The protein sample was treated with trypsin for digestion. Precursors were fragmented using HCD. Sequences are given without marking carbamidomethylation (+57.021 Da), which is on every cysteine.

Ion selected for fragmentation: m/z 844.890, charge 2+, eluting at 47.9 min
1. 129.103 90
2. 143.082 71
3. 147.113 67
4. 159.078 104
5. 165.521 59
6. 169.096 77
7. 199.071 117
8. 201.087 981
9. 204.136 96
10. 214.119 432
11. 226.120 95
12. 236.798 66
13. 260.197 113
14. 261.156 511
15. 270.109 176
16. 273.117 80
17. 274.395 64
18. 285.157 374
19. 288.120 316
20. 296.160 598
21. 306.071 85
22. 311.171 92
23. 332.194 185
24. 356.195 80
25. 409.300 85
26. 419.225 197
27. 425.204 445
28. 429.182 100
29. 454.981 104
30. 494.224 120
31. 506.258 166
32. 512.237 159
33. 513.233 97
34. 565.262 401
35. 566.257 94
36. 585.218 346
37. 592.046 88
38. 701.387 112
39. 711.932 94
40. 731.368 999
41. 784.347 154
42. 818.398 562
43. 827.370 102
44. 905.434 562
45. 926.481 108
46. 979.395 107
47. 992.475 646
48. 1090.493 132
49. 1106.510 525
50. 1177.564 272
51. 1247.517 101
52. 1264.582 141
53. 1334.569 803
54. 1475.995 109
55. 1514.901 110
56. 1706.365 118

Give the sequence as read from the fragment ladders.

The precursor's neutral mass is 1687.765 Da, given m/z 844.890 and charge 2+.

Stepping through the y ions from the C-terminus, beginning from water plus a proton (19.018):
y1 147.113: +128.095 = K
y2 204.136: +57.023 = G
y3 261.156: +57.020 = G
y4 332.194: +71.038 = A
y5 419.225: +87.031 = S
y6 506.258: +87.033 = S
y8 731.368: +225.110 = a gap that fits P + Q (order open)
y9 818.398: +87.030 = S
y10 905.434: +87.036 = S
y11 992.475: +87.041 = S
y12 1106.510: +114.035 = N
y14 1264.582: +158.072 = a gap that fits A + S, or G + T (order open)
From the last y ion to the whole peptide (MH+): 424.19 = a stretch that the mass alone does not identify

b ladder, read from the N-terminal end, beginning with a proton (1.007):
b ion 296.160: +295.153 = a stretch that the mass alone does not identify
b ion 425.204: +129.044 = E
b ion 512.237: +87.033 = S
b ion 784.347: +272.110 = a stretch that the mass alone does not identify

Across the two ladders, b 512.237 to the complement of y 1106.510: 71.03 = A

These singly charged ions give only part of the sequence: [gap 295.153]ESANSSS[gap 225.110]SSAGGK.

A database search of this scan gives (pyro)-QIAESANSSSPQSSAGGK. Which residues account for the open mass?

Gap 295.153 -> (pyro)-QIA (295.153)
Gap 225.110 -> PQ (225.111)
Calculated mass 1687.765 Da; observed 1687.765 Da.

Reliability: almost certain
Ions assigned: y1 147.113; y2 204.136; y3 261.156; y4 332.194; y5 419.225; y6 506.258; y8 731.368; y9 818.398; y10 905.434; y11 992.475; y12 1106.510; y14 1264.582; b3 296.160; b4 425.204; b5 512.237; b8 784.347; y1-H2O 129.103; b5-H2O 494.224; b6-H2O 565.262; int(SA) 159.078; int(AE) 201.087; int(PQ) 226.120; int(AES-H2O) 270.109; int(SAN) 273.117; int(AES) 288.120